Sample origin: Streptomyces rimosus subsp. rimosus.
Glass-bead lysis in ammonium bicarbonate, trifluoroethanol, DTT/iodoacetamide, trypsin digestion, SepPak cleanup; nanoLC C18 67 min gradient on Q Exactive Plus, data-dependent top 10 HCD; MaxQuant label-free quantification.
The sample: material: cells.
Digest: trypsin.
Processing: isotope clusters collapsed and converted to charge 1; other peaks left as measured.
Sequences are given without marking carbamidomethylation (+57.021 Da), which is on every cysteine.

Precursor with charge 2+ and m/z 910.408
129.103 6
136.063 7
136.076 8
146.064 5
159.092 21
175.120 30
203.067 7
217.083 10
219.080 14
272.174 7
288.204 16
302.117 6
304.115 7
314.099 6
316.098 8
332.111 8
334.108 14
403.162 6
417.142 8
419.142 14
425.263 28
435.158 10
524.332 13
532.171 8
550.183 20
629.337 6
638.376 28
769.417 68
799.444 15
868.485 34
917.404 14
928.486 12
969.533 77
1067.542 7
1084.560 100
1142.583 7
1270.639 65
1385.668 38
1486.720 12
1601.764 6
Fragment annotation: 175.120 -> y1+; 288.204 -> y2+; 425.263 -> y3+; 524.332 -> y4+; 638.376 -> y5+; 769.417 -> y6+; 868.485 -> y7+; 969.533 -> y8+; 1084.560 -> y9+; 1270.639 -> y10+; 1385.668 -> y11+; 1486.720 -> y12+; 219.080 -> b2+; 334.108 -> b3+; 435.158 -> b4+; 550.183 -> b5+; 1067.542 -> y9-NH3+; 316.098 -> b3-H2O+; 417.142 -> b4-H2O+; 532.171 -> b5-H2O+; 203.067 -> internal-SD; 217.083 -> internal-DT; 302.117 -> internal-DW; 304.115 -> internal-SDT; 314.099 -> internal-DTD-H2O; 332.111 -> internal-DTD; 403.162 -> internal-TDW; 419.142 -> internal-SDTD; 159.092 -> immonium W
Match: MSDTDWDTVMNVHLR
Chance of being right: 99%
Also possible: none close
Formula: C76H118N22O26S2
Intensity explained: 88%
Backbone bonds with an ion: 13 of 14
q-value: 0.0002
Taxon: Streptomyces rimosus
Observed mass: 1818.801 Da